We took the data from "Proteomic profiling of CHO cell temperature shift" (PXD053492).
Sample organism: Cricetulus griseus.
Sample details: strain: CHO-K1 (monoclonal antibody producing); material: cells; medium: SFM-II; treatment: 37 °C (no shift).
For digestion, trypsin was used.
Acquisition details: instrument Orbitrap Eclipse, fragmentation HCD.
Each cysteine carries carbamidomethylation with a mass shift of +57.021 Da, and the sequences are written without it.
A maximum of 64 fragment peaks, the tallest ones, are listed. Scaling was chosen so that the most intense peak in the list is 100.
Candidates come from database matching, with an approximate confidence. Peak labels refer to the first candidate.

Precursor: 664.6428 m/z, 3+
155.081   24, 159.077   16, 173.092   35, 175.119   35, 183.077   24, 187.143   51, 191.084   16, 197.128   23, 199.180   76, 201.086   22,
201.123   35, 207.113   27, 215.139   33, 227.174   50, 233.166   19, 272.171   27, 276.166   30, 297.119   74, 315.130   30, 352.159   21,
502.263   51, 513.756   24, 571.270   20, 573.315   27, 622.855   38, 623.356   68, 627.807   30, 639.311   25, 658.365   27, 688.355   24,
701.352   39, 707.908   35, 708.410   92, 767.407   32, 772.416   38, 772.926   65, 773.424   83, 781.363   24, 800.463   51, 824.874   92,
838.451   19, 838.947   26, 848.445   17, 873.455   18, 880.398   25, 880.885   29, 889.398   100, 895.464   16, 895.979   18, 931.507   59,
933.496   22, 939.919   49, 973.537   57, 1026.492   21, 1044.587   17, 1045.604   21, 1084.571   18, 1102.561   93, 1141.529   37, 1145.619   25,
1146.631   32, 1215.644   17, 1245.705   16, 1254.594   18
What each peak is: 175.119 is y1 +R, 276.166 is y2 +T, 639.311 is y5 +DFT, 767.407 is y6 +K, 1026.492 is y8 +CV, 513.756 is y8^2+, 1141.529 is y9 +D, 571.270 is y9^2+, 627.807 is y10^2+ +L, 701.352 is y11^2+ +F, 781.363 is y12^2+ +C, 824.874 is y13^2+ +S, 889.398 is y14^2+ +E, 939.919 is y15^2+ +T, 215.139 is b2 +LT, 880.398 is y14-H2O^2+, 880.885 is y14-NH3^2+, 197.128 is b2-H2O, 187.143 is a2
Top hit: LTESCFLDCVKDFTTR (99%)
Molecular formula: C85H134N22O29S2; Precursor mass error: -3.1 ppm; Backbone bonds with an ion: 12 of 15; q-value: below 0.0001; From protein: Mitochondrial import inner membrane translocase subunit (Timm9, G3IMX4); Position in protein: 24-39; Species: Cricetulus griseus; Precursor neutral mass: 1990.907 Da